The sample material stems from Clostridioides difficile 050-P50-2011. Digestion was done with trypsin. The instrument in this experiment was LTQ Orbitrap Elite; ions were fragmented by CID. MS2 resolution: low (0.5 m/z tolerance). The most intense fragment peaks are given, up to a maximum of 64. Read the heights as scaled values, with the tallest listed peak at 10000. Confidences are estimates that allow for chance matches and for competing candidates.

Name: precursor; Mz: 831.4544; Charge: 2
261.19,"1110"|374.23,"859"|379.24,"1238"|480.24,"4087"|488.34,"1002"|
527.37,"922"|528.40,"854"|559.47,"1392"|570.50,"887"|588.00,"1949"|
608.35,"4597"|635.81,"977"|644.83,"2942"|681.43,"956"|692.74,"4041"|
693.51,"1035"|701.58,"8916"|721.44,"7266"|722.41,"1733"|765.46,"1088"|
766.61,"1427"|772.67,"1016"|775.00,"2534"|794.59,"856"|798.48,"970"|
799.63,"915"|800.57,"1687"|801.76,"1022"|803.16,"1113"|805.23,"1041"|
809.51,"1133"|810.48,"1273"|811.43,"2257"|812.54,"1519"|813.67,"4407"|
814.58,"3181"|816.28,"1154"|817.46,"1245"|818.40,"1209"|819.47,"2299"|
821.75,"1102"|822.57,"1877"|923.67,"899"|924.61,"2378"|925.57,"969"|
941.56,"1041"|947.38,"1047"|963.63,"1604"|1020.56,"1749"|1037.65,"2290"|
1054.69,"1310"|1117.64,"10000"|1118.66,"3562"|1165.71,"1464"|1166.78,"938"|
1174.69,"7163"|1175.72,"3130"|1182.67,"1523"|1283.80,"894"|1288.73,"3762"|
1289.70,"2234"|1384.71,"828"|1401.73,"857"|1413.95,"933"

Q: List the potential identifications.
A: IFLNGPGEILQTFGR
Confidence: 0.99

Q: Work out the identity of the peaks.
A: 1117.64 (y(10)) | 701.58 (y(13)²⁺) | 721.44 (y(6)) | 1174.69 (y(11)) | 608.35 (y(5)) | 480.24 (y(4)) | 1288.73 (y(12)) | 1118.66 (y(10) M+1) | 1175.72 (y(11) M+1) | 644.83 (y(12)²⁺) | 775.00 (y(14)²⁺) | 924.61 (b(9)-NH3) | 1037.65 (b(10)-NH3) | 811.43 (b(8)-NH3) | 1289.70 (y(12) M+1) | 588.00 (y(11)²⁺) | 822.57 (prec-H2O²⁺) | 1020.56 (y(9)) | 722.41 (y(6) M+1) | 963.63 (y(8)) | 1182.67 (b(11)) | 812.54 (b(8)-NH3 M+1) | 1165.71 (b(11)-NH3) | 559.47 (y(10)²⁺) | 1054.69 (b(10)) | 810.48 (b(8)-H2O) | 817.46 (y(7)-NH3) | 379.24 (y(3)) | 261.19 (b(2)) | 941.56 (b(9)) | 488.34 (b(4)) | 925.57 (b(9)-NH3 M+1) | 681.43 (b(7)-H2O) | 1166.78 (b(11)-NH3 M+1) | 527.37 (b(5)-H2O) | 1283.80 (b(12)) | 374.23 (b(3)) | 1401.73 (y(13)) | 1384.71 (y(13)-NH3)